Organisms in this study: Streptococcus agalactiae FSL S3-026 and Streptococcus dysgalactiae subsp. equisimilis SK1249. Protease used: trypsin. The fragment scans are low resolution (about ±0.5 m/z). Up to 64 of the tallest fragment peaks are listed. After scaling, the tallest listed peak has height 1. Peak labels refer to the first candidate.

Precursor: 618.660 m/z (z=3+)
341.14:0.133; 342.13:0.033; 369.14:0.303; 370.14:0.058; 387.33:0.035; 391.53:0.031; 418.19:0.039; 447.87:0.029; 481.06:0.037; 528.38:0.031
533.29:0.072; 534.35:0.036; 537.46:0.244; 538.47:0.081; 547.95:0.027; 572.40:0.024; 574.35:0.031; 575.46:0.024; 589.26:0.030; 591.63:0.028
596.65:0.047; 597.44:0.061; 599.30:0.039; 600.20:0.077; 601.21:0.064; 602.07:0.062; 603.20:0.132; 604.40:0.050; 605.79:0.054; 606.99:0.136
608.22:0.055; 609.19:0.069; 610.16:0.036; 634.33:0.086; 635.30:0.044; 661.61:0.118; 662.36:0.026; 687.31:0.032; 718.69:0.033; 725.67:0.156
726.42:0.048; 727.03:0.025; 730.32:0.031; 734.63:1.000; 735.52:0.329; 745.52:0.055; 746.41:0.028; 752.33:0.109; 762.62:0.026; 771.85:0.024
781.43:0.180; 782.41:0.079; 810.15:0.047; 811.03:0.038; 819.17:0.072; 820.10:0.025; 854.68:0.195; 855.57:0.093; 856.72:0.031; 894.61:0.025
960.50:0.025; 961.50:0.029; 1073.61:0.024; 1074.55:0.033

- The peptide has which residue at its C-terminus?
  Lysine, K.

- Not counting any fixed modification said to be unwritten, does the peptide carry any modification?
  No, none to report.

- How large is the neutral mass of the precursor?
  A neutral mass of 1852.958 Da follows from (m/z − 1.00728) × 3.

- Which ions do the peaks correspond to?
  369.14: b4-18, 370.14: b4-18 M+1, 387.33: b4, 418.19: y4, 447.87: y8(2+), 533.29: y5, 537.46: b10(2+), 547.95: y10(2+), 597.44: b6, 634.33: y6, 635.30: y6 M+1, 661.61: b12(2+), 725.67: y13-18(2+), 734.63: y13(2+), 781.43: y7, 782.41: y7 M+1, 854.68: b16(2+), 894.61: y8, 960.50: b9, 1073.61: b10

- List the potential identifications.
  1) ESGIPIYAEIFTDSIAK | 99%

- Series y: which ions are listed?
  y4, y5, y6, y7, y8, y10 and y13.

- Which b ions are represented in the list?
  b4, b6, b9, b10, b12 and b16.